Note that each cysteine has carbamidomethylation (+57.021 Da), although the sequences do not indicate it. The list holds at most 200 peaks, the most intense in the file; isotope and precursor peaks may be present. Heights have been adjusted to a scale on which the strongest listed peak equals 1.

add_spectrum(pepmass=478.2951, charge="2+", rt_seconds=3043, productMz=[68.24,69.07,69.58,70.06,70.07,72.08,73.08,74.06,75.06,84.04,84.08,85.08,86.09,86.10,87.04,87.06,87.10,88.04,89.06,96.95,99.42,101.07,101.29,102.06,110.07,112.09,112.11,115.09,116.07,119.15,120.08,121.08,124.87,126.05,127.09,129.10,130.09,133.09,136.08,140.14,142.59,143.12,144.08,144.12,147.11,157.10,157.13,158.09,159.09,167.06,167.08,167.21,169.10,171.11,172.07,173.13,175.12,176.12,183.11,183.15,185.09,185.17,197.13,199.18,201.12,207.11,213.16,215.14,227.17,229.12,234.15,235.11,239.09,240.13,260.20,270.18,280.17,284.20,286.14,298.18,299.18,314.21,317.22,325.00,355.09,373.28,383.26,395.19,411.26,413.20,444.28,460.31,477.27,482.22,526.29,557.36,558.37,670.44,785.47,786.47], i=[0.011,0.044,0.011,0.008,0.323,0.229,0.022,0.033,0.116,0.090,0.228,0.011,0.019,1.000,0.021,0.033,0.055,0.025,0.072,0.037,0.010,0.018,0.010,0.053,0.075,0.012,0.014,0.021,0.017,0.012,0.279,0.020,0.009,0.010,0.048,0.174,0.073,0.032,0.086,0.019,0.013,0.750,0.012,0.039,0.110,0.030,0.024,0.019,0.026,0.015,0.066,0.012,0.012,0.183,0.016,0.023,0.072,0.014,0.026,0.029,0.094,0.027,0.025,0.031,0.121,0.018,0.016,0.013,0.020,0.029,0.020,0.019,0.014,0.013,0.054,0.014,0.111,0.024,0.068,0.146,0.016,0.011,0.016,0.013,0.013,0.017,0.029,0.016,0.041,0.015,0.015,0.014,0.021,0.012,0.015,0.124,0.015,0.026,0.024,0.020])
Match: GIDIPSLLK, firm
PTMs: none
Elemental formula: C44H78N10O13
Backbone bonds with an ion: 7 of 8
Order taken from the database: G1-I2
Fragment ions: 70.07 [Imm-P] | 84.08 [Imm-K-NH3] | 85.08 [Imm-K-NH3 isotope] | 86.10 [Imm-L/I] | 87.10 [Imm-L/I isotope] | 88.04 [Imm-D] | 129.10 [y1-H2O] | 130.09 [y1-NH3] | 143.12 [a2] | 144.12 [a2 isotope] | 147.11 [y1] | 157.10 [internal-PS-CO] | 167.08 [internal-PS-H2O] | 171.11 [b2] | 173.13 [internal-SL-CO] | 183.11 [internal-SL-H2O] | 185.09 [internal-PS] | 199.18 [internal-LL-CO] | 201.12 [internal-SL] | 227.17 [internal-LL] | 229.12 [internal-ID] | 260.20 [y2] | 270.18 [y5-H2O++] | 280.17 [internal-IPS-H2O] | 286.14 [b3] | 298.18 [internal-IPS] | 299.18 [internal-IPS isotope] | 314.21 [internal-SLL] | 373.28 [y3] | 411.26 [internal-IPSL] | 413.20 [internal-DIPS] | 460.31 [y4] | 557.36 [y5] | 558.37 [y5 isotope] | 670.44 [y6] | 785.47 [y7] | 786.47 [y7 isotope]

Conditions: Proteolysis: trypsin. Peptide fragmentation: HCD.